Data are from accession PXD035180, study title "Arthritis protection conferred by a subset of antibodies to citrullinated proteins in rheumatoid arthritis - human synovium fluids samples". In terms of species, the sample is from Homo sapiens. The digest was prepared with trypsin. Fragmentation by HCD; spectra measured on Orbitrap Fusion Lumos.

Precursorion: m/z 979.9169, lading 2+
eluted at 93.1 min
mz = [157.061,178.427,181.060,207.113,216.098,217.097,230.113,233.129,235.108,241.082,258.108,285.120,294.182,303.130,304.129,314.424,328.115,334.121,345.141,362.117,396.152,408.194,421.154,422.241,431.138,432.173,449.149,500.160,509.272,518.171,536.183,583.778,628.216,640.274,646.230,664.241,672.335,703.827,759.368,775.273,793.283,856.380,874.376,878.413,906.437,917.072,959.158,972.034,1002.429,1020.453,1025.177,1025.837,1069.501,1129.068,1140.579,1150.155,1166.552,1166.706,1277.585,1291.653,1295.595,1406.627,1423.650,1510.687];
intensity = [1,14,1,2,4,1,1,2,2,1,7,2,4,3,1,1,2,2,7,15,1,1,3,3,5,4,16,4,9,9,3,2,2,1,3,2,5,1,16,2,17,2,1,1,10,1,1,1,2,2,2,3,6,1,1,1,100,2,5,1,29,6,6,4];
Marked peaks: y10+ = 1166.552, y11+ = 1295.595, b7+ = 793.283, y7+ = 759.368, b4+ = 449.149, b3+ = 362.117, y8+ = 906.437, y5+ = 509.272, b5-H2O+ = 518.171, internal-SQE = 345.141, internal-QE = 258.108, y12+ = 1423.650, y9+ = 1069.501, y12-NH3+ = 1406.627, y6+ = 672.335, b4-H2O+ = 431.138, y11-H2O+ = 1277.585, y2+ = 294.182, y13+ = 1510.687, internal-SQ = 216.098, internal-SSQE = 432.173, internal-SSQ = 303.130, y4+ = 422.241, b6-H2O+ = 646.230, a4+ = 421.154, b5+ = 536.183, b7-H2O+ = 775.273, internal-FS = 235.108, internal-FS-CO = 207.113, internal-SSQ-H2O = 285.120, b6+ = 664.241, a3+ = 334.121, y10++ = 583.778, internal-QE-CO = 230.113, internal-FS-H2O = 217.097, internal-PYF = 408.194
Possible sequences: {"C[Pyro-carbamidomethyl]AFSSQEPYFSYSGAFK": "likely"}
Measured neutral mass: 1957.819 Da